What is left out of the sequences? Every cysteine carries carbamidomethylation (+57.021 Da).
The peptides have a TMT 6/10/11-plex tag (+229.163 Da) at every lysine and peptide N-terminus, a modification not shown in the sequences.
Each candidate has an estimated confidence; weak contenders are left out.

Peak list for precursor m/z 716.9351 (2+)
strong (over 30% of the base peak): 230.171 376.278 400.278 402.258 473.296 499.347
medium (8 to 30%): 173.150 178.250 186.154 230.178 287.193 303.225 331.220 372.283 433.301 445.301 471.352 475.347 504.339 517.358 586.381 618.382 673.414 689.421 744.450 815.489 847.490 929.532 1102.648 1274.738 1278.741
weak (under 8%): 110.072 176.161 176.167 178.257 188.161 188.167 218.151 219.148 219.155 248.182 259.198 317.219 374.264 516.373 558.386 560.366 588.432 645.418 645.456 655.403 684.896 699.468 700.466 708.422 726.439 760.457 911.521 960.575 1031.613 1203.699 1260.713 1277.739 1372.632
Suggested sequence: TAAISAANAGK
How sure: 0.99
Modified residues: only the fixed ones
Explained intensity: 58%
Backbone bonds with an ion: 10 of 10
Observed mass: 1431.856 Da
Specificity: one end was not made by the enzyme
Order not fixed by the main ion series: none
What each peak is: y1+ (376.28), y2+ (433.30), y3+ (504.34), y4+ (618.38), y5+ (689.42), y6+ (760.46), y7+ (847.49), y8+ (960.58), y9+ (1031.61), y10+ (1102.65), b1+ (331.22), b2+ (402.26), b3+ (473.30), b4+ (586.38), b5+ (673.41), b6+ (744.45), b7+ (815.49), b8+ (929.53), b5-H2O+ (655.40), b6-H2O+ (726.44), b8-H2O+ (911.52), a1+ (303.23), a2+ (374.26), a3+ (445.30), a4+ (558.39), a5+ (645.42), p-NH3++ (708.42), cleaved tag (230.17)

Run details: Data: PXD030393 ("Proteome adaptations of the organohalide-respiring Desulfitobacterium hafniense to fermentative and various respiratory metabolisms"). The sample was obtained from Desulfitobacterium hafniense DCB-2. Recorded for this sample: strain: DCB-2; material: cells; extract: OFF-Gel peptide fraction; fraction: 12. Cleavage enzyme: trypsin. Run on Orbitrap Fusion Lumos, fragmented with HCD.